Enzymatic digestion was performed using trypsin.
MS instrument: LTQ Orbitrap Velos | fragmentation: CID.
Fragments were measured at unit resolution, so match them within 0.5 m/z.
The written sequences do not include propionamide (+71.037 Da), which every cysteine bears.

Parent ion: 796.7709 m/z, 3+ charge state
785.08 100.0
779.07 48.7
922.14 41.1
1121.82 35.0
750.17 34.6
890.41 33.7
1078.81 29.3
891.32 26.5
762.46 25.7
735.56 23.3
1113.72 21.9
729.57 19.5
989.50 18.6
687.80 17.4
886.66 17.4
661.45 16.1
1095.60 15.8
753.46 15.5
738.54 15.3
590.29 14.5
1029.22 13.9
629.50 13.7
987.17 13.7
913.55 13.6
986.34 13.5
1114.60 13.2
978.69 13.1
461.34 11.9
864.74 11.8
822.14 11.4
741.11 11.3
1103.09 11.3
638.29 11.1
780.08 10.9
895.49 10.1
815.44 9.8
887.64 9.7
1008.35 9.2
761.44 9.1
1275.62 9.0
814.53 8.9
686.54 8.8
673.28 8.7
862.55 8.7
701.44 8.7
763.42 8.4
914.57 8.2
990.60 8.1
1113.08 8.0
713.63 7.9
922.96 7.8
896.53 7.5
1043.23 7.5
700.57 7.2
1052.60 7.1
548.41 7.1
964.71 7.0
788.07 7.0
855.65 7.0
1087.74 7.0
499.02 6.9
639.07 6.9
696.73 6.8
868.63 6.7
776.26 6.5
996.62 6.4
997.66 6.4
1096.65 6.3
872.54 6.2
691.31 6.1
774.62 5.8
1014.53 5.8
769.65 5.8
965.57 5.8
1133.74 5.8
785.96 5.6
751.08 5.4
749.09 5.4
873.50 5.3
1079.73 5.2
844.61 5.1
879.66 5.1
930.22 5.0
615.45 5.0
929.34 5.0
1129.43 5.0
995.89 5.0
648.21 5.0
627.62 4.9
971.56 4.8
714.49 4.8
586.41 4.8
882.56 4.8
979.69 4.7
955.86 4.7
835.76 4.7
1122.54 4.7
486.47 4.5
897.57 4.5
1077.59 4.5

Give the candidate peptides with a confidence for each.
- LTALNTSIVTVGTQVQTAESNIK 99%

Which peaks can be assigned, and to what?
461.34 [y4]; 590.29 [y5]; 629.50 [y12-H2O^2+]; 638.29 [y12^2+]; 661.45 [y6]; 687.80 [y13^2+]; 701.44 [b7]; 729.57 [y14-H2O^2+]; 738.54 [y14^2+]; 741.11 [b15-H2O^2+]; 750.17 [b15^2+]; 762.46 [y7]; 763.42 [y7 isotope]; 779.07 [y15-H2O^2+]; 788.07 [y15^2+]; 814.53 [b8]; 844.61 [y16^2+]; 864.74 [b17^2+]; 890.41 [y8]; 895.49 [b9-H2O]; 913.55 [b9]; 914.57 [b9 isotope]; 971.56 [y9-H2O]; 989.50 [y9]; 990.60 [y9 isotope]; 996.62 [b10-H2O]; 1008.35 [b20^2+]; 1014.53 [b10]; 1087.74 [y21^2+]; 1113.72 [b11]; 1114.60 [b11 isotope]; 1121.82 [b22^2+]; 1275.62 [y12]

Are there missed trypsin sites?
None present.